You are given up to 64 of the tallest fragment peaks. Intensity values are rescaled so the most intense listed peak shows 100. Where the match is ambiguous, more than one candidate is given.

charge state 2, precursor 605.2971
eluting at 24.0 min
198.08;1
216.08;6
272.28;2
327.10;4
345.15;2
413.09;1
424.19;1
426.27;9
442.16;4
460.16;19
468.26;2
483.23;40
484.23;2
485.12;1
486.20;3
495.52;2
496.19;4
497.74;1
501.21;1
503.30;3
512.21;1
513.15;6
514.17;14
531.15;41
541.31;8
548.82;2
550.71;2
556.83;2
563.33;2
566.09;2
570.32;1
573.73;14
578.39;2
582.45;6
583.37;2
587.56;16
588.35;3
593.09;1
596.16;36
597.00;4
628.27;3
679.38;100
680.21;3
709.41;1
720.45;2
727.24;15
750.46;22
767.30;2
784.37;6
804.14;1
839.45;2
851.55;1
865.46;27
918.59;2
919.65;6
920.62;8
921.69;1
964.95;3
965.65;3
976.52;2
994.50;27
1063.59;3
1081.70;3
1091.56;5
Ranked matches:
#1 (+57.02)-ASEDAPVGPGPR: 0.70
#2 none of these: 0.30
Measured neutral mass: 1208.580 Da
Assigned peaks: y7 679.38 | b5 531.15 | y5 483.23 | prec-18^2 596.16 | y9 865.46 | y10 994.50 | y8 750.46 | b4 460.16 | b7 727.24 | b5-17 514.17 | y4 426.27 | y11^2 541.31 | b2 216.08 | b5-18 513.15 | b8 784.37 | y6 582.45 | b4-18 442.16 | b3-18 327.10 | y7 M+1 680.21 | y11-18 1063.59 | a5 503.30 | b6 628.27 | y6 M+1 583.37 | y5 M+1 484.23

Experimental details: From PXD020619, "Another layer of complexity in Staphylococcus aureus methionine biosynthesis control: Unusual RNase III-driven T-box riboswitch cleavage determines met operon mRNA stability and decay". The sample was taken from Staphylococcus aureus subsp. aureus str. Newman. Conditions of this sample: strain: Newman; material: cells; medium: chemically defined medium without methionine; treatment: methionine addition after methionine deprivation; dose: 10 mM methionine; time: 240 min after methionine addition; method: Orbitrap Elite, label-free. Digestion of the proteins employed trypsin. Fragmented by CID. Fragment masses are of low resolution, good to about 0.5 m/z.